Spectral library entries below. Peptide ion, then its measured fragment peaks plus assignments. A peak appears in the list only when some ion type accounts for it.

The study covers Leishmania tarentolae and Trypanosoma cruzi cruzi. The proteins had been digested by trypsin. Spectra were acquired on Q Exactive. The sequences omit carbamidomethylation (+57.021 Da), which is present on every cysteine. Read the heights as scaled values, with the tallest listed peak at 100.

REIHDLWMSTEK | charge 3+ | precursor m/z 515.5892
[110.071, 50][imm(H)] [129.102, 100][y1-H2O+] [130.086, 23][y1-NH3+] [147.113, 23][y1+] [159.091, 62][imm(W)]
[268.650, 30][b4++] [286.149, 17][b2+] [326.163, 99][b5++] [382.704, 30][b6++] [399.234, 29][b3+]
[464.232, 31][y4+] [475.747, 21][b7++] [541.263, 21][b8++] [595.278, 34][y5+] [651.319, 54][b5+]
[764.402, 31][b6+] [781.353, 35][y6+]
Est. probability: 0.99

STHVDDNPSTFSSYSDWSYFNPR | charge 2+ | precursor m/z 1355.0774
[272.172, 20][y2+] [326.147, 55][b3+] [352.161, 12][int(HVD)] [425.212, 29][b4+] [655.265, 30][b6+]
[769.315, 49][b7+] [783.367, 17][y6+] [969.458, 31][y7+] [1171.512, 23][y9+] [1261.042, 21][y21++]
[1508.653, 17][y12+] [1655.710, 24][y13+] [1843.811, 19][y15+] [1940.858, 100][y16+] [2054.875, 19][y17+]
[2284.950, 29][y19+]
Est. probability: 0.99

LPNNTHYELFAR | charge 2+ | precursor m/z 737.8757
[110.072, 21][imm(H)] [120.081, 9][imm(F)] [136.076, 7][imm(Y)] [158.093, 8][y1-NH3+] [175.119, 57][y1+]
[183.150, 42][a2+] [184.108, 9][int(PN-CO)] [211.144, 34][b2+] [212.103, 38][int(PN)] [229.129, 12][y2-NH3+]
[246.156, 33][y2+] [307.176, 20][b3-H2O+] [308.161, 17][b3-NH3+] [326.146, 34][int(PNN)] [393.222, 30][y3+]
[427.192, 16][int(PNNT)] [439.230, 15][b4+] [506.311, 30][y4+] [540.273, 10][b5+] [564.254, 14][int(PNNTH)]
[635.353, 34][y5+] [677.343, 10][b6+] [681.334, 26][y11++] [798.415, 84][y6+] [935.474, 100][y7+]
[969.435, 9][b8+] [1036.524, 46][y8+] [1150.571, 44][y9+] [1229.590, 8][b10+] [1247.571, 15][y10-NH3+]
[1264.601, 61][y10+]
Est. probability: 0.99

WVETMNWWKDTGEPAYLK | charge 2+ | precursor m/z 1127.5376
[159.092, 37][imm(W)] [169.097, 23][int(PA)] [231.098, 11][int(ET)] [258.161, 61][a2+] [260.198, 44][y2+]
[286.156, 44][b2+] [332.160, 28][int(PAY)] [415.198, 16][b3+] [423.260, 37][y3+] [445.243, 13][int(PAYL)]
[498.231, 9][b4-H2O+] [516.247, 18][b4+] [591.351, 100][y5+] [629.275, 11][b5-H2O+] [647.297, 8][b5+]
[744.299, 10][b6-NH3+] [777.417, 13][y7+] [878.459, 28][y8+] [930.384, 10][b7-NH3+] [975.478, 11][y9-H2O+]
[993.484, 38][y9+] [1121.587, 38][y10+] [1307.673, 45][y11+] [1376.605, 8][b10+] [1493.744, 20][y12+]
[1607.797, 28][y13+] [1663.747, 25][b13+] [1738.831, 9][y14+] [1831.841, 9][b15+] [1968.931, 12][y16+]
Est. probability: 0.99